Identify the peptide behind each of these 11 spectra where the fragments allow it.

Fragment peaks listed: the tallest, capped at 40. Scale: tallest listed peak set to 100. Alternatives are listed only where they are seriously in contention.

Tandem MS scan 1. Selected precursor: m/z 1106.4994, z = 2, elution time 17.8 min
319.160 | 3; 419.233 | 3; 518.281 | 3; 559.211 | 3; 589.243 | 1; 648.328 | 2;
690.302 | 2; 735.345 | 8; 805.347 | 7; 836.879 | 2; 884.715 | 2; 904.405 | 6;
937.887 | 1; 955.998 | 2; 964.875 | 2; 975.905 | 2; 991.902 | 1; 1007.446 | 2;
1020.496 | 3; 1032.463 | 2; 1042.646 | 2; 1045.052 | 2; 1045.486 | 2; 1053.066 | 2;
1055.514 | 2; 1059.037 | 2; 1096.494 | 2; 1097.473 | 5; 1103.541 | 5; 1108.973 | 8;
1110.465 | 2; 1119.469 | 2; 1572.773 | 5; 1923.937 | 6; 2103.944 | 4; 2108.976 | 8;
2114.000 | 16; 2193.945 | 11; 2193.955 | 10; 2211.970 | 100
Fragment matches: 419.233 [y4], 1020.496 [y10], 690.302 [b6], 805.347 [b7 +D], 904.405 [b8 +V], 1032.463 [b9 +Q], 1097.473 [parent-H2O^2+], 2211.970 [parent]
Ranking:
* VFAEDQDVQC[+57.0215]ASQSEVTNGK [0.90]
Calculated monoisotopic mass: 2210.9750 Da
Error: +4.2 ppm
Matched intensity: 51%
Backbone bonds with an ion: 6 of 19
Order not shown by the fragments: V1-Q6, A11-V16, T17-K20

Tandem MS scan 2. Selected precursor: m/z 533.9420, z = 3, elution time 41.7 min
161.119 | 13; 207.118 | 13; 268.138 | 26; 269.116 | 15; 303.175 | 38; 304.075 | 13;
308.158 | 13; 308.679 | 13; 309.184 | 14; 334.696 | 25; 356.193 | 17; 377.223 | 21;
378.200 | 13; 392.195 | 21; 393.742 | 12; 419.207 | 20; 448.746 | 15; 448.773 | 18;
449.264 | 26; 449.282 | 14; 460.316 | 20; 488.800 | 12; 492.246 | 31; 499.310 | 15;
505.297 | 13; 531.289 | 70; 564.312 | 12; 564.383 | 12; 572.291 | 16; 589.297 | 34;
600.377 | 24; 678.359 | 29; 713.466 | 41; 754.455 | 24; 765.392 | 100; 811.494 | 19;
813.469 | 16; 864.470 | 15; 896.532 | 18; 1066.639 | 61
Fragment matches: 303.175 [y2 +QR], 531.289 [y4 +ID], 678.359 [y5 +F], 765.392 [y6 +S], 864.470 [y7 +V], 378.200 [b3 +TYI], 492.246 [b4 +N], 589.297 [b5 +P]
Ranking:
* TYINPFVSFIDQR [0.99]
Calculated monoisotopic mass: 1598.8093 Da
Error: -3.2 ppm
Matched intensity: 35%
Backbone bonds with an ion: 8 of 12
Order not shown by the fragments: T1-I3, I10-D11, Q12-R13

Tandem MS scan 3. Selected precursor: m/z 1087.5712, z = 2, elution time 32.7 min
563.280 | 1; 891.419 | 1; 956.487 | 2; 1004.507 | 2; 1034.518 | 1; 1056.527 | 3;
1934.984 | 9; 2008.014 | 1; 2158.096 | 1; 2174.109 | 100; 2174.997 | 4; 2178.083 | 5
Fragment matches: 956.487 [y9], 1934.984 [y19], 563.280 [b6], 891.419 [b10], 1004.507 [b11 +L], 2174.109 [parent]
Ranking:
* APAPPEADAALLTPVNEDLGGR [0.60]

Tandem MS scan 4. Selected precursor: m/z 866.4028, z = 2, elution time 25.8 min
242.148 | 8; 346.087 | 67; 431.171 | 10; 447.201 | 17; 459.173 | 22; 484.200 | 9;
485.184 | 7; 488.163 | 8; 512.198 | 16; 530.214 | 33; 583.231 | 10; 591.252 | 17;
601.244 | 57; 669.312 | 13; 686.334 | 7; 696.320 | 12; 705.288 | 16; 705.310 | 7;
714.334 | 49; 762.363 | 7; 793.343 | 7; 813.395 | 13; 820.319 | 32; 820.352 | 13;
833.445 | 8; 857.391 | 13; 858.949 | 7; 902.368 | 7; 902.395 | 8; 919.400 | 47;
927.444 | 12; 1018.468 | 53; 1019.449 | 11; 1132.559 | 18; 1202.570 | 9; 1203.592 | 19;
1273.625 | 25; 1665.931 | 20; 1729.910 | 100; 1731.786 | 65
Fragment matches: 601.244 [y4], 714.334 [y5 +I], 813.395 [y6 +V], 705.288 [b5], 820.319 [b6 +D], 919.400 [b7 +V], 1018.468 [b8 +V], 583.231 [y4-H2O], 696.320 [y5-H2O], 857.391 [parent-H2O^2+], 1731.786 [parent]
Ranking:
* LEM[+15.9949]WEDVVIC[+57.0215]HER [0.90]
Calculated monoisotopic mass: 1730.7756 Da
Error: +8.9 ppm
Matched intensity: 42%
Backbone bonds with an ion: 5 of 12
Order not shown by the fragments: L1-E5, C10-R13

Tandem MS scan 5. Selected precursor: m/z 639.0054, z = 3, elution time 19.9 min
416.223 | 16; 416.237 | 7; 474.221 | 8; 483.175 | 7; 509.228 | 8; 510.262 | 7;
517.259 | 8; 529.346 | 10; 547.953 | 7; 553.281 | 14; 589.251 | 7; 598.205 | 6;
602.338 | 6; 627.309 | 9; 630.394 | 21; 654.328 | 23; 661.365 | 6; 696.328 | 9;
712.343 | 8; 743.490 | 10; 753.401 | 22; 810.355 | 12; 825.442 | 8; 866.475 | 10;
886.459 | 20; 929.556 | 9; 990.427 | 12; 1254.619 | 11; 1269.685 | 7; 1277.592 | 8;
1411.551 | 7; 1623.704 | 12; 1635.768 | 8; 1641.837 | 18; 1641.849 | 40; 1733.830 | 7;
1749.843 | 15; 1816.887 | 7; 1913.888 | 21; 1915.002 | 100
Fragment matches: 416.223 [y4], 553.281 [y5 +H], 654.328 [y6 +T], 753.401 [y7 +V], 866.475 [y8 +L], 886.459 [b9], 1915.002 [parent]
Ranking:
* KGALSTAQEYLVTHPSGR [0.90]
Calculated monoisotopic mass: 1913.9959 Da
Error: -0.8 ppm
Matched intensity: 37%
Backbone bonds with an ion: 6 of 17
Order not shown by the fragments: K1-E9, P15-R18

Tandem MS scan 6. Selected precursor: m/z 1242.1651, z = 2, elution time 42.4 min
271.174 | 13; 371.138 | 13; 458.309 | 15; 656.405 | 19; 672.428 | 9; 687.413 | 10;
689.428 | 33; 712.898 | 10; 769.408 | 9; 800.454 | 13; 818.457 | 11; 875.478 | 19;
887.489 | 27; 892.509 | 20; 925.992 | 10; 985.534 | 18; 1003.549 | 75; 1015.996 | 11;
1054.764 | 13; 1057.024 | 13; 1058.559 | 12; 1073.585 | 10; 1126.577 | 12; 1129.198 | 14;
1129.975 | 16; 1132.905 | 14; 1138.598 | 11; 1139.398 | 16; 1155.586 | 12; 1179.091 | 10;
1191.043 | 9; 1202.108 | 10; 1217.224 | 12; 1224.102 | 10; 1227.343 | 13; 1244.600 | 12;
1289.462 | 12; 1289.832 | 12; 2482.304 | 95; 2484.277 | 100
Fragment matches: 458.309 [y4], 687.413 [y6 +QT], 887.489 [y8 +EA], 1073.585 [y10 +SV], 689.428 [b6], 818.457 [b7 +E], 875.478 [b8 +G], 1003.549 [b9 +Q], 271.174 [y2-NH3], 800.454 [b7-H2O], 985.534 [b9-H2O]
Ranking:
* LVYSILEGQPYFSVEAQTGIIR [0.90]
Calculated monoisotopic mass: 2482.3108 Da
Error: +2.0 ppm
Matched intensity: 32%
Backbone bonds with an ion: 8 of 21
Order not shown by the fragments: L1-L6, P10-F12, S13-V14, E15-A16, Q17-T18, G19-R22

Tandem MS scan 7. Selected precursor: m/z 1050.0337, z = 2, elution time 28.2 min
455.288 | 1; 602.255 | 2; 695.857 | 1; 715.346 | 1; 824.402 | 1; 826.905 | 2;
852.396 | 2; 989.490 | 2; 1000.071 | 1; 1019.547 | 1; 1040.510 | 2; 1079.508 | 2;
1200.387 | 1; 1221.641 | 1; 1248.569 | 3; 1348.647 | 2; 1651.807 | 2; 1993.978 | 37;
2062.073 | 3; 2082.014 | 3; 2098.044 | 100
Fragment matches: 1019.547 [y9], 602.255 [b5], 715.346 [b6 +L], 852.396 [b7 +H], 1993.978 [y17-H2O], 824.402 [a7]
Ranking:
* STHEFLHEVPVASEEIFK [0.60]

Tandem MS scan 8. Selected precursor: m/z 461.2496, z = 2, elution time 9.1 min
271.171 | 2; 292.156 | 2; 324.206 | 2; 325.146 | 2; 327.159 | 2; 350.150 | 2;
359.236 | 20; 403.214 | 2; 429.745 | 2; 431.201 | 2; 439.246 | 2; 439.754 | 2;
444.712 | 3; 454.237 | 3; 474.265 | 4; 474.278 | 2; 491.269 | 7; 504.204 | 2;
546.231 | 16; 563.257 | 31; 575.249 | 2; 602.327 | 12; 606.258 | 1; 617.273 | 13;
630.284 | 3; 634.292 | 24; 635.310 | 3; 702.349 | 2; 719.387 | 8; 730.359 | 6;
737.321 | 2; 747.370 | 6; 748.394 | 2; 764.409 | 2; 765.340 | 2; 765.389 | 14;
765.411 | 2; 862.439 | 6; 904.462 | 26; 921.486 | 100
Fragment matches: 359.236 [y3 +AIR], 474.265 [y4 +D], 602.327 [y5 +Q], 765.389 [y6 +Y], 563.257 [b4], 634.292 [b5 +A], 747.370 [b6 +I], 431.201 [b3-NH3], 546.231 [b4-NH3], 617.273 [b5-NH3], 730.359 [b6-NH3], 921.486 [parent]
Ranking:
* RYQDAIR [0.99]
Calculated monoisotopic mass: 920.4828 Da
Error: +2.0 ppm
Matched intensity: 72%
Backbone bonds with an ion: 6 of 6
Order not shown by the fragments: none

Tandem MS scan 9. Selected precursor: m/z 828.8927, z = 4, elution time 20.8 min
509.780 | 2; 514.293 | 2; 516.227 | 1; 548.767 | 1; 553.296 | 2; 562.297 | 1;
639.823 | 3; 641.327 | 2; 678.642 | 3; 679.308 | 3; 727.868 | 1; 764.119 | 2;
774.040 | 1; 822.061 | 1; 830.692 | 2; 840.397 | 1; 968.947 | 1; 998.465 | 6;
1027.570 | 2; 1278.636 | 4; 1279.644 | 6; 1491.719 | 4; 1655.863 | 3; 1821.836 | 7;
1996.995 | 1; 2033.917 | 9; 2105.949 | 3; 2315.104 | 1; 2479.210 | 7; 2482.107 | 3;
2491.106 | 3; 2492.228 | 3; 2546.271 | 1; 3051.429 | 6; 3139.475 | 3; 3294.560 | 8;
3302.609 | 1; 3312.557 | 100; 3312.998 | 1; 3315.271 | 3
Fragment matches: 1278.636 [y11], 639.823 [y11^2+], 1821.836 [y16], 968.947 [y17^2+ +D], 2033.917 [y18 +P], 678.642 [y18^3+], 2315.104 [y21 +PLA], 3051.429 [y27], 998.465 [b9], 1279.644 [b12 +PLA], 1491.719 [b14 +PD], 562.297 [y10-H2O^2+], 3312.557 [parent]
Ranking:
* SSSPTSHWKPLAPDPSDDEHDPVDSISRPR [0.60]

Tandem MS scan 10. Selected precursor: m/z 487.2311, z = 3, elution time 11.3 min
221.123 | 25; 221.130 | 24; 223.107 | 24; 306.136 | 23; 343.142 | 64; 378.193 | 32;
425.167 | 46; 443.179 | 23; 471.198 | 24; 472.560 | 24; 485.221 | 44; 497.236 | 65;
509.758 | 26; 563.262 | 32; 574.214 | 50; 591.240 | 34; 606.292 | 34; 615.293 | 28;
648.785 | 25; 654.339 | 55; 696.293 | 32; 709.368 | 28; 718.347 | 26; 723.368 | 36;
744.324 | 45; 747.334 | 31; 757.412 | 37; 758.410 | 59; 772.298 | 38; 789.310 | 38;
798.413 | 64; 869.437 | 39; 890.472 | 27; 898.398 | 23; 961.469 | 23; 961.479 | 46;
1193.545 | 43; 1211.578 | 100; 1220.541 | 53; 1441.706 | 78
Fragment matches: 798.413 [y7], 961.469 [y8 +Y], 1211.578 [y10 +SY], 606.292 [y10^2+], 709.368 [y6-H2O], 1193.545 [y10-H2O], 648.785 [b11-NH3^2+], 221.130 [a2]
Ranking:
* TFSYYADKHEAK [0.90]
Calculated monoisotopic mass: 1458.6779 Da
Error: -4.4 ppm
Matched intensity: 22%
Backbone bonds with an ion: 3 of 11
Order not shown by the fragments: T1-F2, S3-Y4, A6-K12

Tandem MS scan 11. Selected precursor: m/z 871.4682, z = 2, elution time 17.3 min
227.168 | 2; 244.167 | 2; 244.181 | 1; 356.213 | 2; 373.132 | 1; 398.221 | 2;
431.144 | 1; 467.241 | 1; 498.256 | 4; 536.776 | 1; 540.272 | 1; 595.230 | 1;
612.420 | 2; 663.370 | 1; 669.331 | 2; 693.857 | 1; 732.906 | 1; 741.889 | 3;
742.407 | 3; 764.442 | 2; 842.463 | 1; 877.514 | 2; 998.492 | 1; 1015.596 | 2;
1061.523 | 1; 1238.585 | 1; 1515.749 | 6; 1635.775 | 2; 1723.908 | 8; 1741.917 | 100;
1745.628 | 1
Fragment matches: 244.167 [y2 +PK], 764.442 [y6], 877.514 [y7 +L], 693.857 [y12^2+], 1515.749 [y13 +E], 356.213 [b3 +LLE], 540.272 [b10^2+], 1061.523 [b10-H2O], 1741.917 [parent]
Ranking:
* LLEGEDAHLTQYKPK [0.90]
Calculated monoisotopic mass: 1740.9046 Da
Error: +9.9 ppm
Matched intensity: 74%
Backbone bonds with an ion: 6 of 14
Order not shown by the fragments: G4-H8, Q11-K13, P14-K15

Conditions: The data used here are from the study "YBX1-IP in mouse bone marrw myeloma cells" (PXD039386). Organism(s): Mus musculus. The sample: material: bone marrow myeloma cells; treatment: immunoprecipitation with anti-YBX1 antibody; extract: YBX1 immunoprecipitate, in-gel trypsin digest. The sample was digested using trypsin. Instrument = Q Exactive HF; fragmentation = CID.